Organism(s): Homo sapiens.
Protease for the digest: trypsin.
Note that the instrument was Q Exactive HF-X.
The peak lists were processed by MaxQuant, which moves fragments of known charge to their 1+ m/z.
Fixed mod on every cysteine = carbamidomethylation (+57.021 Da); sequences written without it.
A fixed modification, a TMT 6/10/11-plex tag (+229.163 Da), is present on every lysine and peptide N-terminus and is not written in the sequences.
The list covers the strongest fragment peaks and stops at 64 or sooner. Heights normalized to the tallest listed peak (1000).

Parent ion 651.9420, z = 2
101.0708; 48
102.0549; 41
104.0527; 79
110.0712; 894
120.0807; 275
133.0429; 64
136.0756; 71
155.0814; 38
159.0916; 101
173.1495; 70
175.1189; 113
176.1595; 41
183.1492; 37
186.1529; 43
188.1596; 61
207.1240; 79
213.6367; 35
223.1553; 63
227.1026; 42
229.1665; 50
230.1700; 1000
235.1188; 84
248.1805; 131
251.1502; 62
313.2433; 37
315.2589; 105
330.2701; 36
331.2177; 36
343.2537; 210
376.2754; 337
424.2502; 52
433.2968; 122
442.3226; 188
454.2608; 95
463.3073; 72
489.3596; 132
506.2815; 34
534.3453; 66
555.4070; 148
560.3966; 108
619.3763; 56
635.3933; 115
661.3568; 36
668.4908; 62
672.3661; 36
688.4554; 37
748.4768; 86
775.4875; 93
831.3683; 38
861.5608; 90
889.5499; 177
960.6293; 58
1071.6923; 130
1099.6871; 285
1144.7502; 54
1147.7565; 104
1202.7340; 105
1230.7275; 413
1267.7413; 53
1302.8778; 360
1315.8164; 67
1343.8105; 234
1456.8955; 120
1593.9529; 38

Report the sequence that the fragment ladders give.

Precursor record: m/z 651.9420 | charge 2+ | neutral mass 1301.869 Da.

y ions in order from the C-terminus, measured from water plus a proton (19.018):
y1 376.2754: +357.2576 = K(+229.16)
y2 463.3073: +87.0319 = S
y3 534.3453: +71.0380 = A
y4 635.3933: +101.0480 = T
y5 748.4768: +113.0835 = L/I
y6 861.5608: +113.0840 = L/I
y7 960.6293: +99.0685 = V
What remains between the final y ion and the whole peptide (MH+)? 342.25 = L/I with the terminal +229.16

b ladder (N-terminus first), start = proton (1.007):
b1 343.2537: +342.2464 = L/I with the terminal +229.16
b2 442.3226: +99.0689 = V
b3 555.4070: +113.0844 = L/I
b4 668.4908: +113.0838 = L/I

Peptide match LVLLTASK; calc. mass 1301.869 Da. Caveat: nothing in these steps tells L from I.

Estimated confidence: 99%
Assigned peaks: 230.17 (cleaved tag), 315.26 (a_1), 343.25 (b_1), 376.28 (y_1), 442.32 (b_2), 463.31 (y_2), 534.35 (y_3), 555.41 (b_3), 635.39 (y_4), 668.49 (b_4), 748.48 (y_5), 861.56 (y_6), 960.63 (y_7), 1302.88 (p)